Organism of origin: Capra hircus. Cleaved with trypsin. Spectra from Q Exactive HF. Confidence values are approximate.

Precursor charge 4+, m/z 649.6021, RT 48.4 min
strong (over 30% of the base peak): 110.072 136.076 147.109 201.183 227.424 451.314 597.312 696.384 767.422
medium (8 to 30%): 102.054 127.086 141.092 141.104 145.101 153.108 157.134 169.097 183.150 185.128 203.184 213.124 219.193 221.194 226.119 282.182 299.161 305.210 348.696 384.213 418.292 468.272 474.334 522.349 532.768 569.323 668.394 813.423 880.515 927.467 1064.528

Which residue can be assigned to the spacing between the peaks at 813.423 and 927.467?
Delta = 114.044; match: asparagine (N) (residue mass 114.043).

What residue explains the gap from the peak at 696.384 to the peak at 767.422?
With a residue mass of 71.037, alanine (A) matches the gap of 71.038.

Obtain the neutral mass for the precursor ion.
That works out to 2594.379 Da: (m/z − 1.00728) × 4.

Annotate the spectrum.
y1 +K[iTRAQ8plex]: 451.314
y2 +A: 522.349
y4 +C[Carbamidomethyl]M: 813.423
y5 +N: 927.467
y6 +H: 1064.528
y6²⁺: 532.768
b1 +[iTRAQ8plex]-Y: 468.272
b2 +E: 597.312
b3 +V: 696.384
b4 +A: 767.422
b5 +L: 880.515
a2: 569.323
a3: 668.394
internal AL-CO: 157.134
internal PA: 169.097
internal AL: 185.128
internal AGP: 226.119
internal PAL: 282.182
E immonium: 102.054
H immonium: 110.072
Y immonium: 136.076
cleaved tag: 305.210

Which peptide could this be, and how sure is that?
[iTRAQ8plex]-YEVALAGPALELHNC[Carbamidomethyl]MAK[iTRAQ8plex], almost certain

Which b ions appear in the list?
b1, b2, b3, b4 and b5.

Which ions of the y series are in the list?
y1, y2, y4, y5 and y6.